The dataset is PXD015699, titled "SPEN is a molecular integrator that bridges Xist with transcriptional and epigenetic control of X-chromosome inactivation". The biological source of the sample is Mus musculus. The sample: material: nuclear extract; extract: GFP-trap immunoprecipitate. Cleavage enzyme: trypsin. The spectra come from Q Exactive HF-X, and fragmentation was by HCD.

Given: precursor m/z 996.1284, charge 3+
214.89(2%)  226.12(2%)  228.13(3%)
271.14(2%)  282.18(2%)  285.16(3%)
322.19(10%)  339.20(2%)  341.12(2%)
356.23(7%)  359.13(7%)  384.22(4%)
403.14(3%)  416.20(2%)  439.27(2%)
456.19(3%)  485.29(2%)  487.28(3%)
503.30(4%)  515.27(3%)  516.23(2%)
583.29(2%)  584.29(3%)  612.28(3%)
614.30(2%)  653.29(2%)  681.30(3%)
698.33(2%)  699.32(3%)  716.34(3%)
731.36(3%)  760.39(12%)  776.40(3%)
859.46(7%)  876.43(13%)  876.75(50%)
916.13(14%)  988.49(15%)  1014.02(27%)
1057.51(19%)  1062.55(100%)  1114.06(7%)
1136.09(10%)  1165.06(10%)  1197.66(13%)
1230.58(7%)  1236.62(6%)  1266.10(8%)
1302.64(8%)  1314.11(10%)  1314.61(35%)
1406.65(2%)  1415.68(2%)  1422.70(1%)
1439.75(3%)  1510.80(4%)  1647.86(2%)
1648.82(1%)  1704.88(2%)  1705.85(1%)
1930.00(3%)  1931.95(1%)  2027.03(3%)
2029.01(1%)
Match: DGWPAMCIHGDKSQPERDWVLNEFR 90%
Modified residues: none
Calculated monoisotopic mass: 2985.3650 Da
Mass error: -0.6 ppm
Explained intensity: 34%
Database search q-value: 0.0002
Species: Mus musculus
Peak annotations: 322.19 [y2] | 226.12 [y3++] | 988.49 [y16++] | 1165.06 [y19++] | 1230.58 [y20++] | 1266.10 [y21++] | 1314.61 [y22++] | 876.75 [y22+++] | 359.13 [b3] | 456.19 [b4] | 1406.65 [b24++] | 760.39 [y6-NH3] | 341.12 [b3-H2O] | 403.14 [int(PAMC)] | 653.29 [int(PAMCIH)]
Further peaks fit a co-eluting peptide: GVGGLMNSFPPPQGHAQNPLQVGAELQSR/3 at m/z 996.17, with 271.14 [b4] | 384.22 [b5] | 503.30 [y4] | 515.27 [b6] | 716.34 [b8] | 859.46 [y8] | 1057.51 [b11] | 1197.66 [y11] | 1439.75 [y13] | 1510.80 [y14] | 1647.86 [y15] | 1704.88 [y16] | 1930.00 [y18] | 2027.03 [y19]